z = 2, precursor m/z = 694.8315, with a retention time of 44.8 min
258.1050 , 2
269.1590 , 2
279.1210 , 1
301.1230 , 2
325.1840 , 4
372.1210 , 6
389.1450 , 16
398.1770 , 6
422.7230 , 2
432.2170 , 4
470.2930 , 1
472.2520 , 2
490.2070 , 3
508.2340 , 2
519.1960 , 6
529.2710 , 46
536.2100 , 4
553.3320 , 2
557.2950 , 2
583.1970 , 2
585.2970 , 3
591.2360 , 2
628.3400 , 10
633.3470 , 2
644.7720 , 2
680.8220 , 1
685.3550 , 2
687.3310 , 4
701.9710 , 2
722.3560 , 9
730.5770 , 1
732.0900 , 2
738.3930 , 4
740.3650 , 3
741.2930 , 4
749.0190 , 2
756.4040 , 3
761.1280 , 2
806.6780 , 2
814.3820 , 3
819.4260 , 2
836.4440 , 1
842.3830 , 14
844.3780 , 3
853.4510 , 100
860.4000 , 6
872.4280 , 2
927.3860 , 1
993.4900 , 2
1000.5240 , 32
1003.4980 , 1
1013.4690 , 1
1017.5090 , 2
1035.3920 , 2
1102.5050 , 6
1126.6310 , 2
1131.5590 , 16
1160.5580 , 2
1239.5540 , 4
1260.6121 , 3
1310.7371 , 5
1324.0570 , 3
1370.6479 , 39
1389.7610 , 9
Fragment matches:
y7 853.4510
y4 529.2710
y8 1000.5240
b3 389.1450
y9 1131.5590
b7-H2O 842.3830
y5 628.3400
int. PQVPYH 722.3560
b9-H2O 1102.5050
b3-NH3 372.1210
int. PYH 398.1770
b4-NH3 519.1960
b7 860.4000
y3 432.2170
b4 536.2100
b10-H2O 1239.5540
int. PQV 325.1840
y10 1260.6121
int. PQVPY 585.2970
y6 756.4040
y2 269.1590
b2 258.1050
int. FPQV 472.2520
int. YH 301.1230
y7-NH3 836.4440
Leading candidate: QEMFPQVPYHL, 0.99
Formula: C65H93N15O17S
Calculated mass: 1387.6595 Da
Precursor mass error: -7.9 ppm
Intensity explained: 71%
Bonds covered: 9 of 10
Source protein: E3 ubiquitin-protein ligase AMFR (AMFR, Q9UKV5)
Location: 465-475
Organism: Homo sapiens
Observed mass: 1387.648 Da
Residues the ladder does not order: H10-L11

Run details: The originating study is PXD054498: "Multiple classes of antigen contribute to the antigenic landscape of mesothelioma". organism=Homo sapiens. Sample details: material: pleural effusion cells; clinical group: epithelioid malignant pleural mesothelioma; extract: HLA class I peptides (W6/32 immunoprecipitation). Note that the peptides were measured with no protease digestion. For these measurements the instrument was Bruker Daltonics timsTOF series.